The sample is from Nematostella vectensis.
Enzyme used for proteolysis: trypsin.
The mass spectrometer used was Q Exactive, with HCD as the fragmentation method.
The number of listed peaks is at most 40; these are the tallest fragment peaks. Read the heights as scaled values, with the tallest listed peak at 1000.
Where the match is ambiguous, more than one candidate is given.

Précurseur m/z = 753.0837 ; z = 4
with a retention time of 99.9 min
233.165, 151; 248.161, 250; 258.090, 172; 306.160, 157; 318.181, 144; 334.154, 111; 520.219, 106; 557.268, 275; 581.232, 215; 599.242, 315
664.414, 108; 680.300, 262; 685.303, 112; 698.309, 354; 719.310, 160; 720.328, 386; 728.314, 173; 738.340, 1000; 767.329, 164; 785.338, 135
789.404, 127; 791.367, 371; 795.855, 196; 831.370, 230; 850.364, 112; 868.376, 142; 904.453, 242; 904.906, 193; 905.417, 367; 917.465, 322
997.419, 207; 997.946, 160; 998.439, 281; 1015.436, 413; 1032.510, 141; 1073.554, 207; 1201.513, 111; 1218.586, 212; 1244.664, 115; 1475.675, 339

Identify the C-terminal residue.
K, lysine.

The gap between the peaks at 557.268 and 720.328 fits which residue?
Here the gap is 163.060, a match for tyrosine (Y) with its residue mass of 163.063.

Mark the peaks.
248.161 y2 +TK; 557.268 y5 +GHD; 720.328 y6 +Y; 791.367 y7 +A; 904.453 y8 +L; 1032.510 y9 +Q; 1218.586 y10 +W; 1475.675 y12 +PC(cam); 738.340 y12++; 795.855 y13++ +D; 831.370 y14++ +A; 904.906 y15++ +F; 997.946 y16++ +W; 599.242 b6; 698.309 b7 +V; 785.338 b8 +S; 1015.436 b10 +TE; 1201.513 b11 +W; 581.232 b6-H2O; 680.300 b7-H2O; 767.329 b8-H2O; 868.376 b9-H2O; 997.419 b10-H2O; 258.090 int(PC(cam)); 306.160 int(WF-CO); 334.154 int(WF); 520.219 int(WFAD); 998.439 y16++ isotope

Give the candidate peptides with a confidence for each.
GHTSDTVSTEWFADPC(cam)WQLAYGHDTK
Posterior probability: 0.99

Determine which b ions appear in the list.
b6, b7, b8, b10 and b11.

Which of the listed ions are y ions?
y2, y5, y6, y7, y8, y9, y10, y12, y13, y14, y15 and y16.

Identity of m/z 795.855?
Peak at m/z 795.855, assigned y13++: the last 13 residues (DPCWQLAYGHDTK), charge 2+.